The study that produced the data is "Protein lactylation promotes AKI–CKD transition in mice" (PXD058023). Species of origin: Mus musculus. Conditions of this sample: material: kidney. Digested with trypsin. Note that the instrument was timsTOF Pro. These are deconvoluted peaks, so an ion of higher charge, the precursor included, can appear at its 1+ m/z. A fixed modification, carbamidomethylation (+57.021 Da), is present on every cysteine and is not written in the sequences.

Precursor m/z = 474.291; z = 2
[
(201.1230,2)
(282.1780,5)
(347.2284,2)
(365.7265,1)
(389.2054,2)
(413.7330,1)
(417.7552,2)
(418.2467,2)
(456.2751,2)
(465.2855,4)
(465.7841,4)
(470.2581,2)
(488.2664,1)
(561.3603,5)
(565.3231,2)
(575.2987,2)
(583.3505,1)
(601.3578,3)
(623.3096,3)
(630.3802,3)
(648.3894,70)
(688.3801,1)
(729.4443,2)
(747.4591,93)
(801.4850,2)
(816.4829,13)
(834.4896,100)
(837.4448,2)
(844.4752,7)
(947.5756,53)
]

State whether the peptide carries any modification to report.
Yes: hydroxyisobutyrylation on K5.

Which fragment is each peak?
{"347.2284": "y3", "561.3603": "y4", "648.3894": "y5", "747.4591": "y6", "834.4896": "y7", "417.7552": "y7 2+", "201.1230": "b2", "601.3578": "b5", "688.3801": "b6", "801.4850": "b7", "630.3802": "y5-H2O", "729.4443": "y6-H2O", "365.7265": "y6-NH3 2+", "816.4829": "y7-H2O", "282.1780": "b3-H2O", "583.3505": "b5-H2O", "465.2855": "precursor-H2O 2+", "465.7841": "precursor-NH3 2+", "947.5756": "precursor", "389.2054": "internal SK(+86.04)S"}

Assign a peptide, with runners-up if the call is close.
LSVSK(+86.04)SLK, 0.90

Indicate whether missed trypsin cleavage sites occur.
No, none.